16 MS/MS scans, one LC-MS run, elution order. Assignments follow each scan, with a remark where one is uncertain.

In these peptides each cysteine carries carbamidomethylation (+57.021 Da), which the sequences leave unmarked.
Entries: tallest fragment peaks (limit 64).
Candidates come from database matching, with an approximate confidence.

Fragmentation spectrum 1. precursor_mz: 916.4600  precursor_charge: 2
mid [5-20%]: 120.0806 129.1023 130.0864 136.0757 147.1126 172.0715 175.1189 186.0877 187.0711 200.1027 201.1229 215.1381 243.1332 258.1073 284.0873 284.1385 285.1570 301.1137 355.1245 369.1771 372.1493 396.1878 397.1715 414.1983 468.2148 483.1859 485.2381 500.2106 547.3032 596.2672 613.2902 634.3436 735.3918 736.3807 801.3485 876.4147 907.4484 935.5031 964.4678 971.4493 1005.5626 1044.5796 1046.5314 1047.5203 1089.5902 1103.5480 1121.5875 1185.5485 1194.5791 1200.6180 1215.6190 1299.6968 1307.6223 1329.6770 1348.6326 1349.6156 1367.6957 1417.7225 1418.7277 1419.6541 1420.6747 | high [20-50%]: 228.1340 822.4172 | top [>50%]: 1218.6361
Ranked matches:
1. INGEAQPWLSTSTEGLK via the M+1 peak (highly likely)
PTMs: none
Elemental formula: C80H127N21O28
Intensity explained: 61%
What each peak is: 147.1126 (y1), 547.3032 (y5), 634.3436 (y6), 735.3918 (y7), 822.4172 (y8), 935.5031 (y9), 1121.5875 (y10), 1218.6361 (y11), 1417.7225 (y13), 228.1340 (b2), 285.1570 (b3), 414.1983 (b4), 485.2381 (b5), 613.2902 (b6), 129.1023 (y1-H2O), 130.0864 (y1-NH3), 1200.6180 (y11-H2O), 1329.6770 (y12-NH3), 396.1878 (b4-H2O), 397.1715 (b4-NH3), 468.2148 (b5-NH3), 596.2672 (b6-NH3), 907.4484 (p-NH3++), 172.0715 (int. NG), 187.0711 (int. GE), 200.1027 (int. AQ), 201.1229 (int. LS), 258.1073 (int. GEA), 284.1385 (int. PW), 301.1137 (int. NGE), 372.1493 (int. NGEA), 1418.7277 (y13 isotope)

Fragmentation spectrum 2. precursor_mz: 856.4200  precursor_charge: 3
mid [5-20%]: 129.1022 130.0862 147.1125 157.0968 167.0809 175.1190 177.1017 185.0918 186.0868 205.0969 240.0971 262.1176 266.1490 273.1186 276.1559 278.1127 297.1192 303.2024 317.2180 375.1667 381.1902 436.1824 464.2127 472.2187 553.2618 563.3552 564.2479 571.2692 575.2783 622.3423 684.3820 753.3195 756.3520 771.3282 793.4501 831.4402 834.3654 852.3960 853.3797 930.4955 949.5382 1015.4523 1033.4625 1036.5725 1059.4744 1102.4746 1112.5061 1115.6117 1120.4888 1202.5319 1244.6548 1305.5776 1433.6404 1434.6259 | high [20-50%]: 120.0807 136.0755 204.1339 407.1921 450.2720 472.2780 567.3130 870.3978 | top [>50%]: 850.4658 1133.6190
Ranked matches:
1. YGGPPPDSVYSGQQPSVGTEIFVGK via the M+1 peak (highly likely)
PTMs: none
Elemental formula: C116H172N28O38
Intensity explained: 74%
What each peak is: 147.1125 (y1), 204.1339 (y2), 303.2024 (y3), 450.2720 (y4), 563.3552 (y5), 793.4501 (y7), 850.4658 (y8), 949.5382 (y9), 1036.5725 (y10), 1133.6190 (y11), 567.3130 (y11++), 278.1127 (b3), 375.1667 (b4), 472.2187 (b5), 771.3282 (b8), 870.3978 (b9), 1033.4625 (b10), 1120.4888 (b11), 1305.5776 (b13), 1433.6404 (b14), 129.1022 (y1-H2O), 130.0862 (y1-NH3), 1115.6117 (y11-H2O), 1244.6548 (y12-NH3), 622.3423 (y12-H2O++), 753.3195 (b8-H2O), 852.3960 (b9-H2O), 1015.4523 (b10-H2O), 1102.4746 (b11-H2O), 157.0968 (int. VG), 167.0809 (int. PS-H2O), 185.0918 (int. PS), 186.0868 (int. GQ), 273.1186 (int. SGQ), 407.1921 (int. PPPD), 436.1824 (int. YSGQ), 571.2692 (int. PSVGTE), 120.0807 (imm(F)), 136.0755 (imm(Y))

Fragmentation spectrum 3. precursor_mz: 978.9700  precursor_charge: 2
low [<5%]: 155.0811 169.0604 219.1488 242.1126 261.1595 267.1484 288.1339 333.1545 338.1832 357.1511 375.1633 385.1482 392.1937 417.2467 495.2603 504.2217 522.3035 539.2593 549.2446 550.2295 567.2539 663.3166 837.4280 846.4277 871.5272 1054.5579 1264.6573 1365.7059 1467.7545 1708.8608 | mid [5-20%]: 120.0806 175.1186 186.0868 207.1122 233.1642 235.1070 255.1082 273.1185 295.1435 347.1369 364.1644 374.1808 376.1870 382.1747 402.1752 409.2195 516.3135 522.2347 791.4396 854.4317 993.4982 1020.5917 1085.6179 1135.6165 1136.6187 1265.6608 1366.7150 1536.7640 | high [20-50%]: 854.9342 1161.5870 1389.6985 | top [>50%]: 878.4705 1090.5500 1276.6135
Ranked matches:
1. GQSFFIDAPDSPATLAYR via the M+1 peak (highly likely)
PTMs: none
Elemental formula: C89H130N22O28
Intensity explained: 75%
What each peak is: 175.1186 (y1), 338.1832 (y2), 409.2195 (y3), 522.3035 (y4), 791.4396 (y7), 878.4705 (y8), 993.4982 (y9), 1090.5500 (y10), 1161.5870 (y11), 1276.6135 (y12), 1389.6985 (y13), 1536.7640 (y14), 186.0868 (b2), 273.1185 (b3), 567.2539 (b5), 392.1937 (y3-NH3), 169.0604 (b2-NH3), 255.1082 (b3-H2O), 402.1752 (b4-H2O), 549.2446 (b5-H2O), 550.2295 (b5-NH3), 663.3166 (b6-NH3), 539.2593 (a5), 207.1122 (int. SF-CO), 233.1642 (int. FI-CO), 235.1070 (int. SF), 261.1595 (int. FI), 267.1484 (int. FF-CO), 295.1435 (int. FF), 364.1644 (int. SFF-H2O), 376.1870 (int. FID), 382.1747 (int. SFF), 495.2603 (int. SFFI), 120.0806 (imm(F))

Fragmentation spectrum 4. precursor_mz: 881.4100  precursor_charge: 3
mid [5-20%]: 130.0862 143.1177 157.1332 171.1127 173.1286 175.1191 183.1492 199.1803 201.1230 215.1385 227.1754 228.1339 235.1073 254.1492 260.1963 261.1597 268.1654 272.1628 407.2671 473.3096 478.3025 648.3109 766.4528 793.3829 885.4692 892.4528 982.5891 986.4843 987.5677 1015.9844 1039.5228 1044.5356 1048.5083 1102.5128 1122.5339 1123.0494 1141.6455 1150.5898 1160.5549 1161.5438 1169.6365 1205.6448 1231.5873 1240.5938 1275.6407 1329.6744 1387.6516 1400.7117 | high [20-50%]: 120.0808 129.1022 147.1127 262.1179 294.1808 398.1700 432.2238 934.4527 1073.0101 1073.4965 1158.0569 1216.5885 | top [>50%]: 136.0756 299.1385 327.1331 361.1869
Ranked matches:
1. YYAVN[+0.9840]YPLRDGIDDESYEAIFK (about even)
2. YYAVNYPLRDGIDDESYEAIFK via the M+1 peak (less likely)
What each peak is (first sequence): 147.1127 (y1), 294.1808 (y2), 407.2671 (y3), 478.3025 (y4), 986.4843 (y8), 934.4527 (y16++), 1015.9844 (y17++), 1073.4965 (y18++), 1123.0494 (y19++), 327.1331 (b2), 398.1700 (b3), 129.1022 (y1-H2O), 130.0862 (y1-NH3), 1231.5873 (y21-NH3++), 648.3109 (b11-H2O++), 299.1385 (a2), 143.1177 (int. AV-CO), 171.1127 (int. AV), 235.1073 (int. YA), 261.1597 (int. IF), 120.0808 (imm(F)), 136.0756 (imm(Y))

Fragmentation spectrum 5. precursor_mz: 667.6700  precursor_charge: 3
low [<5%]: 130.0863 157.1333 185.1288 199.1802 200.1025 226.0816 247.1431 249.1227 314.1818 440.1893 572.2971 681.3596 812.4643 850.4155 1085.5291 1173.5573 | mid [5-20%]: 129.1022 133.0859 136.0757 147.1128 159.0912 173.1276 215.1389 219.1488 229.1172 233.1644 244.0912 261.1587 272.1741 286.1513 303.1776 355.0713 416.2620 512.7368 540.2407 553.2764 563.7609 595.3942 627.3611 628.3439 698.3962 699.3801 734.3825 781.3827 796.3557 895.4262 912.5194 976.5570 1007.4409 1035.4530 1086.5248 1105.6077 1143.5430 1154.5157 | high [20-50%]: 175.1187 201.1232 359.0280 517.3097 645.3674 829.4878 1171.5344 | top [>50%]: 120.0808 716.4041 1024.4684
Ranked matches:
1. DLSSHQLNEFLAQTLQR via the M+1 peak (highly likely)
PTMs: none
Elemental formula: C86H138N26O29
Intensity explained: 79%
What each peak is: 175.1187 (y1), 303.1776 (y2), 416.2620 (y3), 517.3097 (y4), 645.3674 (y5), 716.4041 (y6), 829.4878 (y7), 976.5570 (y8), 1105.6077 (y9), 229.1172 (b2), 540.2407 (b5), 781.3827 (b7), 895.4262 (b8), 1024.4684 (b9), 512.7368 (b9++), 1171.5344 (b10), 286.1513 (y2-NH3), 627.3611 (y5-H2O), 628.3439 (y5-NH3), 314.1818 (y5-H2O++), 698.3962 (y6-H2O), 699.3801 (y6-NH3), 812.4643 (y7-NH3), 1007.4409 (b9-NH3), 1154.5157 (b10-NH3), 201.1232 (a2), 1143.5430 (a10), 157.1333 (int. LA-CO), 185.1288 (int. LA), 200.1025 (int. AQ), 215.1389 (int. TL), 226.0816 (int. NE-H2O), 233.1644 (int. FL-CO), 244.0912 (int. NE), 261.1587 (int. FL), 440.1893 (int. SSHQ), 120.0808 (imm(F))

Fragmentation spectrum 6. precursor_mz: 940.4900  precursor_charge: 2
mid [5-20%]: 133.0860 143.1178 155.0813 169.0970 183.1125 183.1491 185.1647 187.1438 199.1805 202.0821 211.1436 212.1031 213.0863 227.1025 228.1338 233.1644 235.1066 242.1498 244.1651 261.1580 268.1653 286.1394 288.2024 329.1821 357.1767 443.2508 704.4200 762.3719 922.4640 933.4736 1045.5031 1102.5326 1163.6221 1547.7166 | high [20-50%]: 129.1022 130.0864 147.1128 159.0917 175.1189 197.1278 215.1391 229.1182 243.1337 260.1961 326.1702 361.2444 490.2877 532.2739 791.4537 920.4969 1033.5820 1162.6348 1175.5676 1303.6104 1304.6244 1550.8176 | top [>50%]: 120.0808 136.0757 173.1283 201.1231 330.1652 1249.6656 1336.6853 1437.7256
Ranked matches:
1. TVQ[+0.9840]LTSSELESTLETLK (almost certain)
PTMs: deamidation on Q3
Elemental formula: C80H138N18O33
Intensity explained: 56%
What each peak is: 147.1128 (y1), 260.1961 (y2), 361.2444 (y3), 490.2877 (y4), 704.4200 (y6), 791.4537 (y7), 920.4969 (y8), 1033.5820 (y9), 1162.6348 (y10), 1249.6656 (y11), 1336.6853 (y12), 1437.7256 (y13), 1550.8176 (y14), 201.1231 (b2), 330.1652 (b3), 443.2508 (b4), 129.1022 (y1-H2O), 130.0864 (y1-NH3), 183.1125 (b2-H2O), 173.1283 (a2), 187.1438 (int. LT-CO), 197.1278 (int. LT-H2O), 215.1391 (int. LT), 229.1182 (int. VQ[+0.9840]), 243.1337 (int. Q[+0.9840]L)

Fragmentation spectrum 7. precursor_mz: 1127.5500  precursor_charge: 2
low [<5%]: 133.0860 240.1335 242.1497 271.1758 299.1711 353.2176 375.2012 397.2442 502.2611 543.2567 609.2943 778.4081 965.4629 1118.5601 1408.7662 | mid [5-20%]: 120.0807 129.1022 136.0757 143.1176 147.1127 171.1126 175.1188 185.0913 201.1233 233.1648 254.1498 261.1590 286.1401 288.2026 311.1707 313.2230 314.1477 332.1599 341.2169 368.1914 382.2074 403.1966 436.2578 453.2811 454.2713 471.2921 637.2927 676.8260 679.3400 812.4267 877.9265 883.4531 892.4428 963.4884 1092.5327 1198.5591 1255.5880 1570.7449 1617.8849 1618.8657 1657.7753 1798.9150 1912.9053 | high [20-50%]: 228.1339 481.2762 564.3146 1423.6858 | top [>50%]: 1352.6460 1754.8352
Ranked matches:
1. VAGLGTPSFAPYEANVDFEIR via the M+1 peak (highly likely)
PTMs: none
Elemental formula: C103H153N25O32
Intensity explained: 72%
What each peak is: 175.1188 (y1), 288.2026 (y2), 564.3146 (y4), 679.3400 (y5), 778.4081 (y6), 892.4428 (y7), 963.4884 (y8), 1092.5327 (y9), 1255.5880 (y10), 1352.6460 (y11), 676.8260 (y11++), 1423.6858 (y12), 1570.7449 (y13), 1657.7753 (y14), 1754.8352 (y15), 877.9265 (y15++), 1912.9053 (y17), 171.1126 (b2), 228.1339 (b3), 341.2169 (b4), 271.1758 (y2-NH3), 481.2762 (b6-H2O), 812.4267 (b9-H2O), 143.1176 (a2), 313.2230 (a4), 185.0913 (int. PS), 242.1497 (int. AGL), 286.1401 (int. TPS), 299.1711 (int. AGLG), 314.1477 (int. PSF-H2O), 332.1599 (int. PSF), 403.1966 (int. PSFA), 120.0807 (imm(F)), 136.0757 (imm(Y))

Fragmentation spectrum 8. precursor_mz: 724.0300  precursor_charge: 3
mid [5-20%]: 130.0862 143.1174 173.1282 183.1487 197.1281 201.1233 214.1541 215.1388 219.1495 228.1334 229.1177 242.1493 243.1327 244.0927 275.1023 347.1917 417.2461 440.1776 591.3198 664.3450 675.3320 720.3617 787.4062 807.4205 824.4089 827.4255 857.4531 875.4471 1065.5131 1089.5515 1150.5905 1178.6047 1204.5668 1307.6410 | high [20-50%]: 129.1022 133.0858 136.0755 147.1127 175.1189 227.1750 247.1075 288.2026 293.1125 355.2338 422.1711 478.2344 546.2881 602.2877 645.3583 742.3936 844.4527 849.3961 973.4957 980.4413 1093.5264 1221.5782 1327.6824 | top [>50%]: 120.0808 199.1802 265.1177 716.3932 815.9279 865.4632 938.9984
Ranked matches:
1. EYFVFRPGSIEQAVEEIR via the M+1 peak (highly likely)
PTMs: none
Elemental formula: C99H149N25O30
Intensity explained: 62%
What each peak is: 175.1189 (y1), 288.2026 (y2), 417.2461 (y3), 546.2881 (y4), 645.3583 (y5), 716.3932 (y6), 844.4527 (y7), 973.4957 (y8), 1327.6824 (y12), 664.3450 (y12++), 742.3936 (y13++), 815.9279 (y14++), 865.4632 (y15++), 938.9984 (y16++), 293.1125 (b2), 440.1776 (b3), 827.4255 (y7-NH3), 807.4205 (y14-NH3++), 275.1023 (b2-H2O), 422.1711 (b3-H2O), 824.4089 (b6-H2O), 1065.5131 (b9-H2O), 1178.6047 (b10-H2O), 1307.6410 (b11-H2O), 265.1177 (a2), 173.1282 (int. SI-CO), 201.1233 (int. SI), 215.1388 (int. IE-CO), 229.1177 (int. VE), 243.1327 (int. IE), 120.0808 (imm(F)), 136.0755 (imm(Y))

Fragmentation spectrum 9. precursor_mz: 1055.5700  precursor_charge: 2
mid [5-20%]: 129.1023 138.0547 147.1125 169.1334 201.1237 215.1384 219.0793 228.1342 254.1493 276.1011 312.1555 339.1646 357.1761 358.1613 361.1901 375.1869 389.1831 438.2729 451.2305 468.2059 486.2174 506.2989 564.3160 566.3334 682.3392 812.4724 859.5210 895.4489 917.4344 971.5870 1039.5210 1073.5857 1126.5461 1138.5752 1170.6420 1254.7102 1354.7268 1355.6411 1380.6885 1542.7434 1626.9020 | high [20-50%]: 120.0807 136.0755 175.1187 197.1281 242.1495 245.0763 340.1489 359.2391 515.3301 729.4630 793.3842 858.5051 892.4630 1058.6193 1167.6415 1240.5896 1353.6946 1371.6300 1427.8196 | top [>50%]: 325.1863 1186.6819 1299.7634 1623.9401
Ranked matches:
1. EDLQPVQIQSLETLGVLAR via the M+1 peak (highly likely)
PTMs: none
Elemental formula: C92H157N25O31
Intensity explained: 59%
What each peak is: 175.1187 (y1), 359.2391 (y3), 515.3301 (y5), 729.4630 (y7), 858.5051 (y8), 971.5870 (y9), 1058.6193 (y10), 1186.6819 (y11), 1299.7634 (y12), 1427.8196 (y13), 1623.9401 (y15), 812.4724 (y15++), 245.0763 (b2), 358.1613 (b3), 486.2174 (b4), 682.3392 (b6), 1138.5752 (b10), 1380.6885 (b12), 340.1489 (b3-H2O), 468.2059 (b4-H2O), 169.1334 (int. PV-CO), 197.1281 (int. PV), 201.1237 (int. SL), 215.1384 (int. TL), 228.1342 (int. VQ), 242.1495 (int. LQ), 325.1863 (int. QPV), 357.1761 (int. DLQ), 438.2729 (int. LQPV)

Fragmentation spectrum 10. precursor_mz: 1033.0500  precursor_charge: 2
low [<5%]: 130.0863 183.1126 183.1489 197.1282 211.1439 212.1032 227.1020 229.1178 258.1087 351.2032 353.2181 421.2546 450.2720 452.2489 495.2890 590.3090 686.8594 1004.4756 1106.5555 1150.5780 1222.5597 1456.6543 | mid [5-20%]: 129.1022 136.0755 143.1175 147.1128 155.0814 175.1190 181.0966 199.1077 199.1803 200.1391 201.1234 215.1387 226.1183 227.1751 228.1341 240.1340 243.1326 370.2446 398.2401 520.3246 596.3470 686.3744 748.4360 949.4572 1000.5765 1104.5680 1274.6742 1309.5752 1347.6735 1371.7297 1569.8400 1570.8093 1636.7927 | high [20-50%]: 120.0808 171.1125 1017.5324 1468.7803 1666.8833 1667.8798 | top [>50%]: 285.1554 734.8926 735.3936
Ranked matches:
1. GINLPTPPGLSPGDLDVFVR via the M+1 peak (highly likely)
PTMs: none
Elemental formula: C94H150N24O28
Intensity explained: 80%
What each peak is: 175.1190 (y1), 421.2546 (y3), 520.3246 (y4), 748.4360 (y6), 1017.5324 (y9), 1104.5680 (y10), 1274.6742 (y12), 1371.7297 (y13), 686.3744 (y13++), 1468.7803 (y14), 734.8926 (y14++), 1569.8400 (y15), 1666.8833 (y16), 171.1125 (b2), 285.1554 (b3), 398.2401 (b4), 495.2890 (b5), 596.3470 (b6), 143.1175 (a2), 370.2446 (a4), 155.0814 (int. PG), 181.0966 (int. PT-H2O), 183.1126 (int. LS-H2O), 183.1489 (int. LP-CO), 199.1077 (int. PT), 200.1391 (int. IN-CO), 201.1234 (int. LS), 211.1439 (int. LP), 228.1341 (int. IN), 229.1178 (int. DL), 452.2489 (int. PPGLS), 120.0808 (imm(F)), 735.3936 (y14++ isotope), 1667.8798 (y16 isotope)

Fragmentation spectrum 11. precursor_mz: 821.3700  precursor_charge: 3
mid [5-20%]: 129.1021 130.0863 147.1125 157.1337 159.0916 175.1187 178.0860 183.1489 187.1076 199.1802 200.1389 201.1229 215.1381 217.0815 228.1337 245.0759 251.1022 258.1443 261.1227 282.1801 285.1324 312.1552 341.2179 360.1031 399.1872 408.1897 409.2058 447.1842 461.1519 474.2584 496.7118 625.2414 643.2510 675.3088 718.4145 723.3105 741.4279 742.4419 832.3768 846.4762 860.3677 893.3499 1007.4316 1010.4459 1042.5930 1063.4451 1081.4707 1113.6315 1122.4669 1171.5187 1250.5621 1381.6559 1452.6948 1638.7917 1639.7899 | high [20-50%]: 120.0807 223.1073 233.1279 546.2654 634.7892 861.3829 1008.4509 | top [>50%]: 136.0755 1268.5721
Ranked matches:
1. YSN[+0.9840]EDTLSVALPYFWEHFDK (highly likely)
PTMs: deamidation on N3
Elemental formula: C116H156N24O36
Intensity explained: 76%
What each peak is: 147.1125 (y1), 409.2058 (y3), 546.2654 (y4), 675.3088 (y5), 861.3829 (y6), 1008.4509 (y7), 1171.5187 (y8), 1268.5721 (y9), 634.7892 (y9++), 1381.6559 (y10), 1452.6948 (y11), 1638.7917 (y13), 251.1022 (b2), 1081.4707 (b10), 129.1021 (y1-H2O), 130.0863 (y1-NH3), 1250.5621 (y9-H2O), 893.3499 (b8-H2O), 223.1073 (a2), 187.1076 (int. SV), 201.1229 (int. LS), 215.1381 (int. TL), 217.0815 (int. DT), 233.1279 (int. PY-CO), 245.0759 (int. N[+0.9840]E), 258.1443 (int. SVA), 261.1227 (int. PY), 282.1801 (int. ALP), 285.1324 (int. HF), 360.1031 (int. N[+0.9840]ED), 408.1897 (int. PYF), 461.1519 (int. N[+0.9840]EDT), 723.3105 (int. PYFWE), 860.3677 (int. PYFWEH), 120.0807 (imm(F)), 136.0755 (imm(Y)), 159.0916 (imm(W)), 1639.7899 (y13 isotope)

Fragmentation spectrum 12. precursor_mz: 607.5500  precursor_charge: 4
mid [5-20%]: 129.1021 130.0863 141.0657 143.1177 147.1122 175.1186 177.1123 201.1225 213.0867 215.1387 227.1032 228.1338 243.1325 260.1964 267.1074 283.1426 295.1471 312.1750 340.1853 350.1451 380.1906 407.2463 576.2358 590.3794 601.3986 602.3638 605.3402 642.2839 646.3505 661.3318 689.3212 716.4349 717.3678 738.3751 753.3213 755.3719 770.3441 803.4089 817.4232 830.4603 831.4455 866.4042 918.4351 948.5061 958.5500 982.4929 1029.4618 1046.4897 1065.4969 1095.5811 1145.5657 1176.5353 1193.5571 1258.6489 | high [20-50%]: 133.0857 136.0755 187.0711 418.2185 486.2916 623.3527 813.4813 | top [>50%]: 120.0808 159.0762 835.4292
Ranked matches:
1. DAVQ[+0.9840]DFLHEIYFLPDHPELK (highly likely)
2. DAVQDFLHEIYFLPDHPELK via the M+1 peak (less likely)
PTMs: deamidation on Q4
Elemental formula: C114H163N25O34
Intensity explained: 61%
What each peak is (first sequence): 147.1122 (y1), 260.1964 (y2), 486.2916 (y4), 623.3527 (y5), 312.1750 (y5++), 738.3751 (y6), 835.4292 (y7), 418.2185 (y7++), 948.5061 (y8), 1095.5811 (y9), 1258.6489 (y10), 187.0711 (b2), 129.1021 (y1-H2O), 130.0863 (y1-NH3), 605.3402 (y5-H2O), 817.4232 (y7-H2O), 159.0762 (a2), 213.0867 (int. PD), 215.1387 (int. EI-CO), 227.1032 (int. PE), 243.1325 (int. EI), 267.1074 (int. HE), 340.1853 (int. PEL), 350.1451 (int. PDH), 380.1906 (int. LHE), 576.2358 (int. PDHPE), 689.3212 (int. PDHPEL), 120.0808 (imm(F)), 136.0755 (imm(Y))

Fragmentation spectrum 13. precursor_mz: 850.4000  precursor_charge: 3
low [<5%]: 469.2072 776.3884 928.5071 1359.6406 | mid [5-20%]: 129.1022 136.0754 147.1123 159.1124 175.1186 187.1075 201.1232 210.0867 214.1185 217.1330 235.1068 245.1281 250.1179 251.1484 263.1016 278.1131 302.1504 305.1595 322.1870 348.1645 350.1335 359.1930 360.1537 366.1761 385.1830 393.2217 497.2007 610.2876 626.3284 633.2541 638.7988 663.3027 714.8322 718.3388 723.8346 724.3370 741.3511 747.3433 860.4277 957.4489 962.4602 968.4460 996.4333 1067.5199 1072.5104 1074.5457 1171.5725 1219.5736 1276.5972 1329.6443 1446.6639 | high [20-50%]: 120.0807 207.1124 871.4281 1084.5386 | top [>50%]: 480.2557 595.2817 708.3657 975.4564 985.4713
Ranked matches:
1. SFDFIHLDPFGTSVNYLDSAFR via the M+1 peak (highly likely)
PTMs: none
Elemental formula: C119H166N28O35
Intensity explained: 86%
What each peak is: 175.1186 (y1), 322.1870 (y2), 393.2217 (y3), 480.2557 (y4), 595.2817 (y5), 708.3657 (y6), 871.4281 (y7), 985.4713 (y8), 1084.5386 (y9), 1171.5725 (y10), 1329.6443 (y12), 235.1068 (b2), 350.1335 (b3), 497.2007 (b4), 610.2876 (b5), 747.3433 (b6), 860.4277 (b7), 975.4564 (b8), 1072.5104 (b9), 1219.5736 (b10), 1276.5972 (b11), 638.7988 (b11++), 305.1595 (y2-NH3), 968.4460 (y8-NH3), 1067.5199 (y9-NH3), 957.4489 (b8-H2O), 1359.6406 (b12-H2O), 1446.6639 (b13-H2O), 723.8346 (b13-H2O++), 207.1124 (a2), 469.2072 (a4), 159.1124 (int. SV-CO), 187.1075 (int. SV), 214.1185 (int. VN), 217.1330 (int. PF-CO), 245.1281 (int. PF), 250.1179 (int. NY-CO), 251.1484 (int. IH), 263.1016 (int. FD), 278.1131 (int. NY), 302.1504 (int. PFG), 360.1537 (int. DPF), 366.1761 (int. HLD), 120.0807 (imm(F)), 136.0754 (imm(Y)), 724.3370 (b13-H2O++ isotope)

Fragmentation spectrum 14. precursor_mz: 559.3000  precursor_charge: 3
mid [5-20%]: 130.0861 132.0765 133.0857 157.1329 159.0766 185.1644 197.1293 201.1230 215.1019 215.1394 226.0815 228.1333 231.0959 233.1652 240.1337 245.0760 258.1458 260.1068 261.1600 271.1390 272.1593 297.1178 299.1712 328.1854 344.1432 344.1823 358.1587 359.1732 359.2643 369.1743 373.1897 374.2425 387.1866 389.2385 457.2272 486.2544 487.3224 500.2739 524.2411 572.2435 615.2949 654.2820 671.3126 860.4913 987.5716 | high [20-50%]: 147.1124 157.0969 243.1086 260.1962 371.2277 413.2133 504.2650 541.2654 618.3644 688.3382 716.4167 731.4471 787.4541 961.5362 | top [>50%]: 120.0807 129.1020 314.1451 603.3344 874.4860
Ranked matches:
1. NQAVQFISALVDELK via the M+1 peak (highly likely)
PTMs: none
Elemental formula: C75H123N19O24
Intensity explained: 71%
What each peak is: 147.1124 (y1), 260.1962 (y2), 389.2385 (y3), 504.2650 (y4), 603.3344 (y5), 716.4167 (y6), 787.4541 (y7), 874.4860 (y8), 987.5716 (y9), 243.1086 (b2), 314.1451 (b3), 413.2133 (b4), 688.3382 (b6), 129.1020 (y1-H2O), 130.0861 (y1-NH3), 371.2277 (y3-H2O), 486.2544 (y4-H2O), 226.0815 (b2-NH3), 297.1178 (b3-NH3), 524.2411 (b5-NH3), 671.3126 (b6-NH3), 159.0766 (int. SA), 201.1230 (int. IS), 215.1019 (int. VD), 228.1333 (int. VQ), 233.1652 (int. FI-CO), 245.0760 (int. DE), 261.1600 (int. FI), 272.1593 (int. ISA), 299.1712 (int. QAV), 328.1854 (int. LVD), 344.1432 (int. VDE), 358.1587 (int. DEL), 457.2272 (int. LVDE), 120.0807 (imm(F))

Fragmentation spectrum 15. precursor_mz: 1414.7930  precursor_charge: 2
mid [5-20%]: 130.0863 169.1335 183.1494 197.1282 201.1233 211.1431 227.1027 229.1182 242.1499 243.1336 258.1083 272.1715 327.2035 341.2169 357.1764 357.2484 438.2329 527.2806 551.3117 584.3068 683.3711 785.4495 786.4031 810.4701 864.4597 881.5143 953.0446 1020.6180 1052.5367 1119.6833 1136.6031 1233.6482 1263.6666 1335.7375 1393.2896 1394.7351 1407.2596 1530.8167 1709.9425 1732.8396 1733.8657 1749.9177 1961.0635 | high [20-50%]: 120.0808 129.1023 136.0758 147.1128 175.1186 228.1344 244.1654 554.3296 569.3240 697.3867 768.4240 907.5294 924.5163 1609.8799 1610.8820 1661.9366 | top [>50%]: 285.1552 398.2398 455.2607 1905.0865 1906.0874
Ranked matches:
1. [+43.0058]-ALGLGVEQLPVVFEDVVLHQATILPK (almost certain)
PTMs: carbamylation on the N-terminus
Elemental formula: C131H214N32O37
Intensity explained: 64%
What each peak is: 147.1128 (y1), 244.1654 (y2), 357.2484 (y3), 907.5294 (y8), 1020.6180 (y9), 1119.6833 (y10), 1609.8799 (y14), 1905.0865 (y17), 953.0446 (y17++), 228.1344 (b2), 285.1552 (b3), 398.2398 (b4), 455.2607 (b5), 554.3296 (b6), 683.3711 (b7), 924.5163 (b9), 129.1023 (y1-H2O), 130.0863 (y1-NH3), 169.1335 (int. PV-CO), 183.1494 (int. LP-CO), 197.1282 (int. PV), 201.1233 (int. VE-CO), 211.1431 (int. LP), 229.1182 (int. VE), 242.1499 (int. QL), 258.1083 (int. EQ), 327.2035 (int. GLGV), 341.2169 (int. LGLG), 357.1764 (int. VEQ), 120.0808 (imm(F)), 1610.8820 (y14 isotope), 1906.0874 (y17 isotope)

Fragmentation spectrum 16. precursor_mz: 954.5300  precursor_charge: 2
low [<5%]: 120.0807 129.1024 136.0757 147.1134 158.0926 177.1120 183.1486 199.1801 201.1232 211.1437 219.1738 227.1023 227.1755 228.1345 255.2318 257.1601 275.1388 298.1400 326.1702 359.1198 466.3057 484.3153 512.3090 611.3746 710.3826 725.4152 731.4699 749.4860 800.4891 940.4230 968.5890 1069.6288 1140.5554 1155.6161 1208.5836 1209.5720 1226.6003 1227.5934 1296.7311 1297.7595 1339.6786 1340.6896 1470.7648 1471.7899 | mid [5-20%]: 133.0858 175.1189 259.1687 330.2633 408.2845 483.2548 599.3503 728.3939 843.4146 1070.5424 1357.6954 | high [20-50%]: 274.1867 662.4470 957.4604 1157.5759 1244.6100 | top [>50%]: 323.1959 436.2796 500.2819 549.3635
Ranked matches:
1. LIPLLLSSLNDEVPEVR via the M+1 peak (highly likely)
PTMs: none
Elemental formula: C86H147N21O27
Intensity explained: 48%
What each peak is: 175.1189 (y1), 274.1867 (y2), 500.2819 (y4), 599.3503 (y5), 728.3939 (y6), 843.4146 (y7), 957.4604 (y8), 1070.5424 (y9), 1157.5759 (y10), 1244.6100 (y11), 1357.6954 (y12), 1470.7648 (y13), 227.1755 (b2), 158.0926 (y1-NH3), 257.1601 (y2-NH3), 483.2548 (y4-NH3), 710.3826 (y6-H2O), 1140.5554 (y10-NH3), 1226.6003 (y11-H2O), 1227.5934 (y11-NH3), 1339.6786 (y12-H2O), 199.1801 (a2), 183.1486 (int. IP-CO), 201.1232 (int. LS), 211.1437 (int. IP), 227.1023 (int. PE), 228.1345 (int. LN), 326.1702 (int. EVP), 359.1198 (int. NDE), 611.3746 (int. PLLLSS), 1340.6896 (y12-H2O isotope)

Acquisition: The sample was sourced from Homo sapiens. Sample conditions: run type: fraction series; strain: HEK293; material: cells; dose: 250 µg peptide; fraction: 02. Digestion enzyme: trypsin. Fragmentation: HCD.